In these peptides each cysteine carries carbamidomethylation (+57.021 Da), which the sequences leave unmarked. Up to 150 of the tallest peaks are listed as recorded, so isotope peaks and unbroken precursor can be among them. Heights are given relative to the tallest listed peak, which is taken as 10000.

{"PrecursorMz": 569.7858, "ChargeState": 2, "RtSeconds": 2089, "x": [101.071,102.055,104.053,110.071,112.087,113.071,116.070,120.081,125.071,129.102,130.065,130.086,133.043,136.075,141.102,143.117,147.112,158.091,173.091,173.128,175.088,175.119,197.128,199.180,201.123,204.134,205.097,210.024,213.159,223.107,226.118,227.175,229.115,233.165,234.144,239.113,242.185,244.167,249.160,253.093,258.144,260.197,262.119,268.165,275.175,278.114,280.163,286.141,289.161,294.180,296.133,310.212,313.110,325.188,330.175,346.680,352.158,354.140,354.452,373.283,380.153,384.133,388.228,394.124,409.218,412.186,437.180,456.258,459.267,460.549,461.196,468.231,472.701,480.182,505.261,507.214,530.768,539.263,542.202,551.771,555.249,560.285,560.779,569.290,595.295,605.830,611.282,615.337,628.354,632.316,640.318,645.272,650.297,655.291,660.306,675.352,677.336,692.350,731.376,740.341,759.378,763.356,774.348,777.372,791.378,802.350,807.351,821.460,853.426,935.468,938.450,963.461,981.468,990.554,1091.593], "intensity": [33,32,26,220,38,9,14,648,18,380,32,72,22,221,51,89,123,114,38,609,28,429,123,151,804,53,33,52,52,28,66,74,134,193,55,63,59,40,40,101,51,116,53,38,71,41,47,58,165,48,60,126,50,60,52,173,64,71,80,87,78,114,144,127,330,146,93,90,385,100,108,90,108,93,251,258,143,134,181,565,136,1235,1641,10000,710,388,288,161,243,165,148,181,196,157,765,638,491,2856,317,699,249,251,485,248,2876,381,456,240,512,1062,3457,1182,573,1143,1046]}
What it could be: {"SLFNW(diox)AVNR": "90%"}
Modified residues: dioxidation on W5
Precursor error: +0.3 ppm
Matched intensity: 28%
Backbone bonds with an ion: 7 of 8
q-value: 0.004
Measured neutral mass: 1137.557 Da
Order taken from the database: S1-L2
Peak labels: 938.45 -> y7 | 791.38 -> y6 | 560.78 -> prec-H2O^2 | 201.12 -> b2 | 660.31 -> y5-NH3 | 120.08 -> imm F | 173.13 -> a2 | 677.34 -> y5 | 774.35 -> y6-NH3 | 175.12 -> y1 | 459.27 -> y4 | 289.16 -> y2 | 388.23 -> y3 | 158.09 -> y1-NH3 | 112.09 -> imm R-NH3

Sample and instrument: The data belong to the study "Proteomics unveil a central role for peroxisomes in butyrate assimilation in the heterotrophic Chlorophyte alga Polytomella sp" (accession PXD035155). Taxon: Polytomella sp. SAG 198.80. Total cell proteins stacked in 12% SDS-PAGE, in-gel trypsin digestion; nanoLC-MS/MS on Ultimate 3000 RSLCnano with C18 column (80 min gradient) and Q Exactive HF; label-free MS1 quantification. The sample: strain: SAG 198.80; material: cells; medium: HBP medium with butyrate (1 gC/L); time: exponential growth phase. Proteolytic enzyme: trypsin. Source instrument: Q Exactive HF.